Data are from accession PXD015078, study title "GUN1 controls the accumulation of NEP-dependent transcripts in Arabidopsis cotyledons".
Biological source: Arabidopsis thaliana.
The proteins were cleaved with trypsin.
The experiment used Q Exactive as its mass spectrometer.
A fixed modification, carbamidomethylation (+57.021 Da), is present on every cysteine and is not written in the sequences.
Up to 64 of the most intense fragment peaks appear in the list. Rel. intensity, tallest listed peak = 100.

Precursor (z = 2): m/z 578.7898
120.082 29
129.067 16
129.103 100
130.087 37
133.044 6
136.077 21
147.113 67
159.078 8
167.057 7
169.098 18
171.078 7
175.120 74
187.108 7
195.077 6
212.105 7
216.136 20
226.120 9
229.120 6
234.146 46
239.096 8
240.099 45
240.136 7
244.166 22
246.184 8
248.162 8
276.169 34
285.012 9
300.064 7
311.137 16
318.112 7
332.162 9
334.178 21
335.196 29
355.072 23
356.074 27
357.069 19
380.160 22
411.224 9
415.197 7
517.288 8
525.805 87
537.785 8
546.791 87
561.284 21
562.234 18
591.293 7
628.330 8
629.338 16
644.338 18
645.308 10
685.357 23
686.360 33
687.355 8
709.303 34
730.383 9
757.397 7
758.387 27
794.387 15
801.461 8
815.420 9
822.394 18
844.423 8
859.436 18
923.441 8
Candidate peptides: {"REEM[+15.9949]FITSK": "near certain, 99%"}
Modifications: oxidation on M4; Molecular formula: C49H81N13O17S; Calculated mass: 1155.5594 Da; Precursor mass error: +4.9 ppm; Bonds covered: 6 of 8; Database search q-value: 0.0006; Stretches of unproven order: R1-E3
Annotated peaks: y1 147.113, y2 234.146, y3 335.196, b3 415.197, b4 562.234, b5 709.303, b6 822.394, b7 923.441, y1-H2O 129.103, y1-NH3 130.087, y2-H2O 216.136, b5-CH4SO 645.308, b6-CH4SO 758.387, b7-CH4SO 859.436, parent-CH4SO²⁺ 546.791, Imm-F 120.082